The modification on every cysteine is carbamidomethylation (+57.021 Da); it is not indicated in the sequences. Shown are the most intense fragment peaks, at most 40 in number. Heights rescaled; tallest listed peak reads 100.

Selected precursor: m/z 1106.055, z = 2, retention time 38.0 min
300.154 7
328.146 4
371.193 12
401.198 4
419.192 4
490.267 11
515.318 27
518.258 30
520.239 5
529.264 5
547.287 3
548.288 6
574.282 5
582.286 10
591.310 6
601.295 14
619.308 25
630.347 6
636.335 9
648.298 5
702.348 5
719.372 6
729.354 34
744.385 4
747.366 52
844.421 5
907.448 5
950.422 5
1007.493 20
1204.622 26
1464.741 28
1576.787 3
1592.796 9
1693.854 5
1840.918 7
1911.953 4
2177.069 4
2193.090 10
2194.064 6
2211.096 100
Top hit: AEVAFTQPYPVTYNDPALSK
Assignment confidence: secure
Monoisotopic mass: 2210.0895 Da
Share of listed intensity explained: 82%
Bonds covered: 11 of 19
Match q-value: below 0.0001
Species: Caulobacter vibrioides
Measured neutral mass: 2210.095 Da
Peaks accounted for: 515.318 y5 | 630.347 y6 | 744.385 y7 | 907.448 y8 | 1204.622 y11 | 1464.741 y13 | 1592.796 y14 | 1693.854 y15 | 1840.918 y16 | 1911.953 y17 | 300.154 b3 | 371.193 b4 | 518.258 b5 | 619.308 b6 | 747.366 b7 | 844.421 b8 | 1007.493 b9 | 601.295 b6-18 | 729.354 b7-18 | 490.267 a5 | 719.372 a7 | 2211.096 prec

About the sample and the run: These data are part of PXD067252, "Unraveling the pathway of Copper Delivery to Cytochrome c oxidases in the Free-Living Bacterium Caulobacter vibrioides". The sample comes from Caulobacter vibrioides NA1000. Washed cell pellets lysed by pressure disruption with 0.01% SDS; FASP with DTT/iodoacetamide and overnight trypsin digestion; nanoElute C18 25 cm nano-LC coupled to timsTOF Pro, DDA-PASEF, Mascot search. The sample: strain: NA1000; material: whole cells. Cleaved with trypsin. Spectra from timsTOF Pro.